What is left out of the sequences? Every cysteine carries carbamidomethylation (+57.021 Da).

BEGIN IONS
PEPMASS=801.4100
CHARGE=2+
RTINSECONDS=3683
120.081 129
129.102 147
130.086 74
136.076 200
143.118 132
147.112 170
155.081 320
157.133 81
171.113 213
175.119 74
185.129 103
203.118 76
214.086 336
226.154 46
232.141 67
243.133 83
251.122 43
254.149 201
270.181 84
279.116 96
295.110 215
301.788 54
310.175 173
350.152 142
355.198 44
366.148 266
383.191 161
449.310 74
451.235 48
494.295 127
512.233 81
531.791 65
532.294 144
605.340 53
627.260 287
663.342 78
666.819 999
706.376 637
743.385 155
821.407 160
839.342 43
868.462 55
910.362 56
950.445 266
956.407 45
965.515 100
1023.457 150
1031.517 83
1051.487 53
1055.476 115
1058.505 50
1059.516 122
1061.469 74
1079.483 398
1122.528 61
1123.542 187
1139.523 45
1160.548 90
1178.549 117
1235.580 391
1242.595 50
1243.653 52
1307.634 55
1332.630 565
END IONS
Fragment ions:
* 147.112 = y(1) +K
* 310.175 = y(2) +Y
* 494.295 = y(4) +AL
* 706.376 = y(6) +PD
* 821.407 = y(7) +D
* 950.445 = y(8) +E
* 1079.483 = y(9) +E
* 1178.549 = y(10) +V
* 1235.580 = y(11) +G
* 1332.630 = y(12) +P
* 666.819 = y(12)++
* 171.113 = b(2) +GL
* 270.181 = b(3) +V
* 129.102 = y(1)-H2O
* 130.086 = y(1)-NH3
* 1061.469 = y(9)-H2O
* 1160.548 = y(10)-H2O
* 143.118 = a(2)
* 155.081 = internal PG
* 157.133 = internal AL-CO
* 185.129 = internal AL
* 254.149 = internal VPG
* 383.191 = internal PGVE
* 512.233 = internal PGVEE
* 627.260 = internal PGVEED
* 136.076 = Y immonium
Likeliest peptide: GLVPGVEEDPDALYK, probability 0.99
Theoretical neutral mass: 1600.7985 Da; Precursor mass error: +4.4 ppm; Intensity explained: 63%; Backbone bonds with an ion: 11 of 14; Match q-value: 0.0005; Protein match: Glutathione S-transferase (SMACR_12864, A0A8S8ZIX0); Location: 171-185

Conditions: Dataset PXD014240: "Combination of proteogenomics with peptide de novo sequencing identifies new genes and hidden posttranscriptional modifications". The sample under study is from Sordaria macrospora. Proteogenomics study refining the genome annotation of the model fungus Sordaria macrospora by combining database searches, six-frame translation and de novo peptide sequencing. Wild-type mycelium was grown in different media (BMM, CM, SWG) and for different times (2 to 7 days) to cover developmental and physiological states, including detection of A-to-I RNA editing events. Experimental condition: strain: R19027 (wild type); genotype: wild type; genome: PRJNA391581; material: mycelium; time: 7 days; medium: BMM liquid medium; method: trypsin digestion, pH 8. Proteins were cut into peptides with trypsin.